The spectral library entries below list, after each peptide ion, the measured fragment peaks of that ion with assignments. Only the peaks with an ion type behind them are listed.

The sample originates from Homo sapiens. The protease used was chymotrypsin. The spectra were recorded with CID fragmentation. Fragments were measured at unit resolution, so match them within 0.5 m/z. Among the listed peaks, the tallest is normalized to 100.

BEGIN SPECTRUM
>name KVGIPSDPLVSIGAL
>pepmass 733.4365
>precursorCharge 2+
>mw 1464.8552
mz I(rel) annotation
398.3 35.7 b4
668.1 100.0 b14²⁺
697.4 24.1 b7
724.4 81.0 parent-H2O²⁺
1006.6 60.5 b10
1068.6 80.6 y11
1069.6 23.2 y11 isotope
1093.6 19.9 b11
1206.7 26.2 b12
END SPECTRUM
Est. probability: 0.99

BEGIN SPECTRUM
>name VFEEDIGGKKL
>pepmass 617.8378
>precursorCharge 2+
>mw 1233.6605
mz I(rel) annotation
219.2 36.2 a2
247.2 25.2 b2
260.2 14.8 y2
430.3 14.8 y8²⁺
484.3 22.9 y5-H2O
494.9 30.7 y9²⁺
502.5 47.9 y5
552.3 25.8 b10²⁺
568.3 71.7 y10²⁺
608.7 63.5 parent-H2O²⁺
730.5 34.1 y7
731.4 15.0 y7 isotope
733.4 17.4 b6
859.5 47.6 y8
860.6 15.6 y8 isotope
971.6 24.4 y9-NH3
972.5 14.8 y9-NH3 isotope
975.5 21.9 b9
988.6 100.0 y9
989.6 27.8 y9 isotope
END SPECTRUM
Est. probability: 0.99